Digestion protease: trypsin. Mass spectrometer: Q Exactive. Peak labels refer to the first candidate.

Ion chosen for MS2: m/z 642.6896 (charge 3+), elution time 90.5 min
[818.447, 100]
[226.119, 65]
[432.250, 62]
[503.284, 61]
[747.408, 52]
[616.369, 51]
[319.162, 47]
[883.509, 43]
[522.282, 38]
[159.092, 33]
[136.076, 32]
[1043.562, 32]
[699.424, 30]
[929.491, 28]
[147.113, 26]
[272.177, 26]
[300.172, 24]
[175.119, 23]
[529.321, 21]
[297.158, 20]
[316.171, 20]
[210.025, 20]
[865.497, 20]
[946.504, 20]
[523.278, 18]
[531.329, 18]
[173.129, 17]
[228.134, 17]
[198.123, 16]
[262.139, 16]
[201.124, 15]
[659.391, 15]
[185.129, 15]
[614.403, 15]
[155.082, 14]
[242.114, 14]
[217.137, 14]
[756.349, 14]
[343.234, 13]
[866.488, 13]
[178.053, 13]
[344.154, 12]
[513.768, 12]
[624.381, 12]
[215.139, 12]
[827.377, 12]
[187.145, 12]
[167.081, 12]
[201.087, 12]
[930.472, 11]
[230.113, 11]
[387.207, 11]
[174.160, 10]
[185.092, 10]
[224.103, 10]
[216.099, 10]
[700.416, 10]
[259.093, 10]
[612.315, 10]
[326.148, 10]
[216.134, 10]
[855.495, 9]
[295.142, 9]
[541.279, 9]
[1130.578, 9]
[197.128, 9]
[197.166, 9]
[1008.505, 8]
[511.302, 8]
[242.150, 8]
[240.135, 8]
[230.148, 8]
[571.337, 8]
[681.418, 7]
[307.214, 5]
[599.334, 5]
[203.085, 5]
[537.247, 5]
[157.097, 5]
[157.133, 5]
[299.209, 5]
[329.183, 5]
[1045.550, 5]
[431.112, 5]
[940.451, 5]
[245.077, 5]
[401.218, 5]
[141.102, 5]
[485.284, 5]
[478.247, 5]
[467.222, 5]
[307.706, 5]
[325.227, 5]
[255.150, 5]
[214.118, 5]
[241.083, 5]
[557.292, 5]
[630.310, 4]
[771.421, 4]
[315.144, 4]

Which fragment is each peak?
y1 (147.113), int GP (155.082), int PS-CO (157.097), int LA-CO (157.133), W immonium (159.092), int PS-H2O (167.081), int PS (185.092), int LA (185.129), int TI-CO (187.145), int TI-H2O (197.128), int PQ-CO (198.123), int AM (203.085), int TI (215.139), int GPS-H2O (224.103), int PQ (226.119), b2 (230.148), int GPS (242.114), int ALG (242.150), y2 (262.139), int PQA (297.158), y6-NH3 2+ (300.172), int AML (316.171), y3 (319.162), b3-H2O (325.227), b3 (343.234), int AMLA (387.207), y8-NH3 2+ (401.218), y4 (432.250), y5 (503.284), b4-H2O (511.302), y10-NH3 2+ (513.768), y10 2+ (522.282), b4 (529.321), int PQAML (541.279), y11-NH3 2+ (557.292), y6-NH3 (599.334), y6 (616.369), b5-H2O (624.381), b6-H2O (681.418), b6 (699.424), y7 (747.408), y8 (818.447), b8-H2O (865.497), b8-NH3 (866.488), b8 (883.509), y9-NH3 (929.491), y9 (946.504), y10 (1043.562), y11 (1130.578)

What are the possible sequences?
KTIWIGPSPQAMLALGDK
Confidence: almost certain, 99%
Other candidates: none in contention

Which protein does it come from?
Acetyl-coA carboxylase (BN1205_071180, V4YZX5), residues 309 to 326.

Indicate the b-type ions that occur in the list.
b2, b3, b4, b6 and b8.